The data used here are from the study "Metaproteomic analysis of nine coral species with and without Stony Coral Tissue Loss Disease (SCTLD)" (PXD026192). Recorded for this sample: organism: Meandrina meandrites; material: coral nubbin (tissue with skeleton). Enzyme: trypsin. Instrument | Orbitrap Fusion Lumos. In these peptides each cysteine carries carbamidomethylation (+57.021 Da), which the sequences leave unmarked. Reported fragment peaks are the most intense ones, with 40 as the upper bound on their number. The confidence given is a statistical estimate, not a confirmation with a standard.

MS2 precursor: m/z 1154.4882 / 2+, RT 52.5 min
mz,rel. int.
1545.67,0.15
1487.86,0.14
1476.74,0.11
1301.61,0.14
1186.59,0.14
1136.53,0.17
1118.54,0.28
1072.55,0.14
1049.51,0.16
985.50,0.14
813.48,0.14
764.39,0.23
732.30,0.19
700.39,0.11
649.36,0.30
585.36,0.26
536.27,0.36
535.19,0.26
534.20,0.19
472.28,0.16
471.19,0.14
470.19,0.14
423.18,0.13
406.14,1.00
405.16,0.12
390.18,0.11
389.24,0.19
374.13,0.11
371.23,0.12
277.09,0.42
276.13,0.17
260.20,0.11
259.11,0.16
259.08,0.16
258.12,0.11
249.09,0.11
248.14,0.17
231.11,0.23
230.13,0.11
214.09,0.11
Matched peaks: 248.14 a2+, 258.12 b2-H2O+, 259.11 b2-NH3+, 260.20 y2+, 276.13 b2+, 277.09 M(+15.99)E internal, 371.23 y3-H2O+, 389.24 y3+, 405.16 b3-H2O+, 406.14 b3-NH3+, 423.18 b3+, 472.28 y4-CH4SO+, 534.20 b4-H2O+, 535.19 b4-NH3+, 536.27 y4+, 585.36 y5-CH4SO+, 649.36 y5+, 700.39 y6-CH4SO+, 764.39 y6+, 1049.51 y9+, 1072.55 y10-CH4SO+, 1118.54 y10-H2O+, 1136.53 y10+, 1186.59 y11-CH4SO+
What it could be:
1. QFM(+15.99)EFDEDNSGDIDIM(+15.99)ELK | 0.99
Mods: oxidation on M3 and oxidation on M16 | Explained intensity: 71% | Order not shown by the fragments: Q1-F2, E4-N9, G11-I13, L18-K19